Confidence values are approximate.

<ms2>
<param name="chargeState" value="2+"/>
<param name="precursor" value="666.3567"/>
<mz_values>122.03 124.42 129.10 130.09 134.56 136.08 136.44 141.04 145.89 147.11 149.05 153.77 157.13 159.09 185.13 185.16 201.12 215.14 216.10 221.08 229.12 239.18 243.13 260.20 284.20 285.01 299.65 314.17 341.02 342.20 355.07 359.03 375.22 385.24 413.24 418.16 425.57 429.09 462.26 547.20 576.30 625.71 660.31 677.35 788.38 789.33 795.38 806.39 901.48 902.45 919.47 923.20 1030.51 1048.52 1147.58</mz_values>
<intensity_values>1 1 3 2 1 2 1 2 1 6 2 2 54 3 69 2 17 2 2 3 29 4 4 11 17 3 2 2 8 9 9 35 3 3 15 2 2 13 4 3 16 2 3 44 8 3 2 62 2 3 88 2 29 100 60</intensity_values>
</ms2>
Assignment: ALVELETNSDLK [99%]
PTMs: none | Molecular formula: C57H98N14O22 | Theoretical neutral mass: 1330.6980 Da | Precursor error: +0.6 ppm | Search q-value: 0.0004 | Protein: Small ribosomal subunit protein eS7 (RpS7, Q962S0) | Measured neutral mass: 1330.699 Da | Order not shown by the fragments: A1-L2
Fragment annotation: y1-H2O at 129.10 | y1-NH3 at 130.09 | y1 at 147.11 | a2 at 157.13 | b2 at 185.13 | internal VE-CO at 201.12 | internal EL-CO at 215.14 | internal TN at 216.10 | internal VE at 229.12 | internal EL at 243.13 | y2 at 260.20 | b3 at 284.20 | internal LVE at 342.20 | y3 at 375.22 | a4 at 385.24 | b4 at 413.24 | internal TNSD at 418.16 | y4 at 462.26 | y5 at 576.30 | y6 at 677.35 | y7-H2O at 788.38 | y7 at 806.39 | y8-NH3 at 902.45 | y8 at 919.47 | y9-H2O at 1030.51 | y9 at 1048.52 | y10 at 1147.58

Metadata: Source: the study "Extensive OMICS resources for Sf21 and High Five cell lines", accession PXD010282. Organisms in this study: Spodoptera frugiperda and Trichoplusia ni. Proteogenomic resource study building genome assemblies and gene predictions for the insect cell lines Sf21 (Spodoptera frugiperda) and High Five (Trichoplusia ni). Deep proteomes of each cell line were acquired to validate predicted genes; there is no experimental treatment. Sample conditions: strain: High Five; material: cells; extract: tryptic peptides, high pH reversed-phase prefractionated; method: MaxQuant Andromeda peak list, HCD FTMS. The protein sample was treated with trypsin for digestion. Fragment m/z values are singly charged equivalents where a charge could be assigned, and as recorded otherwise.